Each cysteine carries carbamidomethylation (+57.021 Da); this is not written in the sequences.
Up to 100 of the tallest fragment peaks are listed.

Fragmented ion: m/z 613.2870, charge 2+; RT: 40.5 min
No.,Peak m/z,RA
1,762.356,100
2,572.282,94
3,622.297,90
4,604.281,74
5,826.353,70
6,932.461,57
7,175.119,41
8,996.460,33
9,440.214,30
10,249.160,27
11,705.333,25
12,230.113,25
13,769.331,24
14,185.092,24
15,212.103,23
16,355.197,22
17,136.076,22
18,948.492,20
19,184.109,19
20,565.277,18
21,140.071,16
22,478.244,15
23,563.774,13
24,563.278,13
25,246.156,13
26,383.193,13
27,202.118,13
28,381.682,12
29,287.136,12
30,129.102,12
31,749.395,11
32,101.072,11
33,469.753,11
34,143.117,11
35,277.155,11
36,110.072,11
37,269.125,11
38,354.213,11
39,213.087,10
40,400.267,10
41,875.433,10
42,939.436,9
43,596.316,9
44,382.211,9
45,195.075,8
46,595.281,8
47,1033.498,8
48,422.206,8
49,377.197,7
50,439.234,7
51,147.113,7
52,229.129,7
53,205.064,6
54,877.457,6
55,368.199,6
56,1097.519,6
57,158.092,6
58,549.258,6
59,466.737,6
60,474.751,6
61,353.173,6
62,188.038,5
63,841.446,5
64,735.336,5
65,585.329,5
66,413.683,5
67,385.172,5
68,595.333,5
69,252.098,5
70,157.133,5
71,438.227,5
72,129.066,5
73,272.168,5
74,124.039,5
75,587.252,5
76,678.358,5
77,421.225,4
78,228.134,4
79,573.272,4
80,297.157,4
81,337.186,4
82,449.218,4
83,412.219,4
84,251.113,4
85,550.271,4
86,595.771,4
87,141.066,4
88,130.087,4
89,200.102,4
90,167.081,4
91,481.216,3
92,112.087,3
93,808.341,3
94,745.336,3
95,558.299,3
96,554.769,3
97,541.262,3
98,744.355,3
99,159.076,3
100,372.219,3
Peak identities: 101.072 a1, 112.087 imm(R-17), 141.066 int(TG-18), 158.092 y1-17, 159.076 int(TG), 175.119 y1, 202.118 a2, 205.064 int(GM(ox)), 212.103 b2-18, 213.087 b2-17, 228.134 int(GLG), 229.129 y2-17, 230.113 b2, 246.156 y2, 269.125 b3-18, 287.136 b3, 353.173 y7-64(2+), 377.197 y3, 381.682 y8-64(2+), 382.211 b4-18, 383.193 b4-17, 385.172 y7(2+), 413.683 y8(2+), 439.234 b5-18, 440.214 b5-17, 478.244 y4, 549.258 y11(2+), 565.277 y5, 587.252 b6-17, 604.281 b6, 622.297 y6, 705.333 y7-64, 762.356 y8-64, 769.331 y7, 808.341 y8-18, 826.353 y8, 932.461 y10-64, 939.436 y9, 996.460 y10, 1097.519 y11
Putative IDs:
1. QTGLGM(ox)GSTMAR [99%]
Modified residues: oxidation on M6; Calculated mass: 1224.5591 Da; Backbone bonds with an ion: 11 of 11; Protein: Solute carrier family 22 member 6 (Slc22a6, Q8VC69); Taxon: Mus musculus; Neutral mass: 1224.559 Da; Residues the ladder does not order: none

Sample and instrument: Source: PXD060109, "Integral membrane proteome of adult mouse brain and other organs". Organism of origin: Mus musculus. Proteins were cut into peptides with trypsin.